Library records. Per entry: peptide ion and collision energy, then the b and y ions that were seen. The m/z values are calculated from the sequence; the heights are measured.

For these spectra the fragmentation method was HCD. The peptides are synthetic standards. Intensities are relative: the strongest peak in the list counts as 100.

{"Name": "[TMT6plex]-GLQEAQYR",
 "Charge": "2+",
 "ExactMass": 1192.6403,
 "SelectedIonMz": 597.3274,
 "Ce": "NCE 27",
 "MZ": [175.1190, 537.2780, 657.3769, 856.4726],
 "i": [50, 100, 100, 50],
 "annotation": ["y(1)", "y(4)", "b(4)", "b(6)"]}

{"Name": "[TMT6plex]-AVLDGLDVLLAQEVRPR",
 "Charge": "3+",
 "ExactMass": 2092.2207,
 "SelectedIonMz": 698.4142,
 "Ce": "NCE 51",
 "MZ": [175.1190, 264.1743, 272.1717, 301.2073, 392.7249, 400.2757, 428.2728, 484.7854, 513.3598, 527.3412, 628.3867, 656.3839, 685.4082, 784.4424, 798.4922, 855.4796, 913.5192, 968.5636, 1012.5876, 1081.6477],
 "i": [25, 8, 37, 88, 2, 95, 1, 2, 47, 7, 93, 3, 98, 3, 16, 7, 100, 4, 6, 2],
 "annotation": ["y(1)", "y(4)(2+)", "y(2)", "b(1)", "y(6)(2+)", "b(2)", "y(3)", "y(8)(2+)", "b(3)", "y(4)", "b(4)", "y(5)", "b(5)", "y(6)", "b(6)", "y(7)", "b(7)", "y(8)", "b(8)", "y(9)"]}

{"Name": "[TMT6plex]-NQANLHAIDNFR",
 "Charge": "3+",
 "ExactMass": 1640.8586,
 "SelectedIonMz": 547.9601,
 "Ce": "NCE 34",
 "MZ": [175.1190, 322.1874, 344.2131, 436.2303, 436.7223, 454.2510, 472.2717, 489.7696, 493.2643, 543.3088, 546.3116, 550.2858, 551.2573, 585.8044, 603.8251, 657.3517, 660.8466, 664.3413, 734.3807, 735.3784, 770.4358, 872.4373, 985.5214, 1099.5643],
 "i": [16, 8, 8, 53, 62, 59, 30, 31, 5, 30, 5, 2, 24, 1, 11, 88, 5, 51, 2, 100, 64, 26, 3, 2],
 "annotation": ["y(1)", "y(2)", "b(1)", "y(3)", "y(7)(2+)", "b(6)(2+)", "b(2)", "b(7)(2+)", "y(8)(2+)", "b(3)", "b(8)(2+)", "y(9)(2+)", "y(4)", "y(10)(2+)", "b(9)(2+)", "b(4)", "b(10)(2+)", "y(5)", "b(11)(2+)", "y(6)", "b(5)", "y(7)", "y(8)", "y(9)"]}

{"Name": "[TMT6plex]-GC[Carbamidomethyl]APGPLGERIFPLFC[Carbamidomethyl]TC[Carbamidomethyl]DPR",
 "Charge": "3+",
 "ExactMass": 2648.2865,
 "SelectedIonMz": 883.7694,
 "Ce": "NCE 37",
 "MZ": [175.1190, 272.1717, 287.1917, 447.2223, 518.2595, 612.8215, 672.3337, 742.8977, 847.9661, 882.4705, 921.5003, 1189.5682],
 "i": [12, 100, 2, 7, 8, 3, 3, 2, 2, 2, 2, 12],
 "annotation": ["y(1)", "y(2)", "b(1)", "b(2)", "b(3)", "b(10)(2+)", "b(5)", "b(12)(2+)", "b(14)(2+)", "b(7)", "b(15)(2+)", "b(19)(2+)"]}

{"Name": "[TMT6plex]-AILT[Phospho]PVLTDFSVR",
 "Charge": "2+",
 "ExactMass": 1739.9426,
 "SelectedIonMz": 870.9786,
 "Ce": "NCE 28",
 "MZ": [175.1190, 274.1874, 301.2073, 414.2914, 508.2878, 527.3754, 708.3895, 724.3624, 837.4465, 904.5106, 1017.5947, 1033.5676, 1233.6693],
 "i": [16, 4, 27, 31, 44, 21, 5, 7, 7, 5, 5, 100, 5],
 "annotation": ["y(1)", "y(2)", "b(1)", "b(2)", "y(4)", "b(3)", "b(4)", "y(6)", "y(7)", "b(6)", "b(7)", "y(9)", "b(9)"]}

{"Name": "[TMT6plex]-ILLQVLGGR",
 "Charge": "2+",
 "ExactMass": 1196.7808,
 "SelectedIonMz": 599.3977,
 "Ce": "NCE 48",
 "MZ": [175.1190, 232.1404, 289.1619, 343.2543, 402.2459, 456.3383, 501.3144, 569.4224, 629.3729, 697.4810, 742.4570, 796.5494, 855.5411],
 "i": [60, 10, 24, 96, 21, 100, 15, 78, 12, 72, 18, 11, 25],
 "annotation": ["y(1)", "y(2)", "y(3)", "b(1)", "y(4)", "b(2)", "y(5)", "b(3)", "y(6)", "b(4)", "y(7)", "b(5)", "y(8)"]}

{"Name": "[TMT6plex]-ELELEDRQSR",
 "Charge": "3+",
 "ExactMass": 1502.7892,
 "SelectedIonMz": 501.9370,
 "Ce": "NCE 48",
 "MZ": [175.1190, 262.1510, 273.6590, 331.1725, 359.2128, 390.2096, 395.6937, 452.2358, 472.2969, 516.7571, 546.3107, 601.3395, 714.4235, 843.4661, 958.4930],
 "i": [41, 21, 35, 18, 100, 31, 1, 6, 56, 1, 2, 51, 5, 3, 1],
 "annotation": ["y(1)", "y(2)", "y(4)(2+)", "y(5)(2+)", "b(1)", "y(3)", "y(6)(2+)", "y(7)(2+)", "b(2)", "y(8)(2+)", "y(4)", "b(3)", "b(4)", "b(5)", "b(6)"]}

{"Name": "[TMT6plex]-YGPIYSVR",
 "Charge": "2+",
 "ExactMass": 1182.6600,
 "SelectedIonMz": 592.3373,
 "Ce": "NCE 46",
 "MZ": [175.1190, 274.1874, 361.2194, 393.2336, 450.2550, 524.2827, 547.3077, 660.3918, 734.4196, 791.4410, 823.4551, 910.4872],
 "i": [100, 6, 4, 23, 58, 7, 9, 36, 4, 10, 7, 3],
 "annotation": ["y(1)", "y(2)", "y(3)", "b(1)", "b(2)", "y(4)", "b(3)", "b(4)", "y(6)", "y(7)", "b(5)", "b(6)"]}

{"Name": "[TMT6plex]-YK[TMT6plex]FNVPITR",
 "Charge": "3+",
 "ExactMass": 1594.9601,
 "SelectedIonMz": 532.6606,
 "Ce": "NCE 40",
 "MZ": [175.1190, 243.6554, 276.1666, 375.7494, 389.2507, 393.2336, 449.2836, 486.3035, 506.3050, 555.8392, 585.3719, 602.3742, 604.3656, 660.9077, 699.4148, 711.4315, 750.4915, 846.4832, 897.5599, 1011.6028, 1110.6711],
 "i": [54, 2, 7, 14, 3, 9, 16, 36, 100, 54, 8, 9, 5, 7, 10, 10, 1, 12, 1, 7, 3],
 "annotation": ["y(1)", "y(4)(2+)", "y(2)", "b(2)(2+)", "y(3)", "b(1)", "b(3)(2+)", "y(4)", "b(4)(2+)", "b(5)(2+)", "y(5)", "y(8)(2+)", "b(6)(2+)", "b(7)(2+)", "y(6)", "b(8)(2+)", "b(2)", "y(7)", "b(3)", "b(4)", "b(5)"]}

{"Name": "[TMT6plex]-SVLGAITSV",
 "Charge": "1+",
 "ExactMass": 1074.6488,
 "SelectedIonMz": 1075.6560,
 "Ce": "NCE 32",
 "MZ": [306.1660, 317.2022, 416.2707, 529.3547, 586.3762, 657.4133, 660.3926, 770.4974, 871.5450, 958.5771],
 "i": [2, 21, 47, 46, 44, 100, 1, 56, 24, 7],
 "annotation": ["y(3)", "b(1)", "b(2)", "b(3)", "b(4)", "b(5)", "y(7)", "b(6)", "b(7)", "b(8)"]}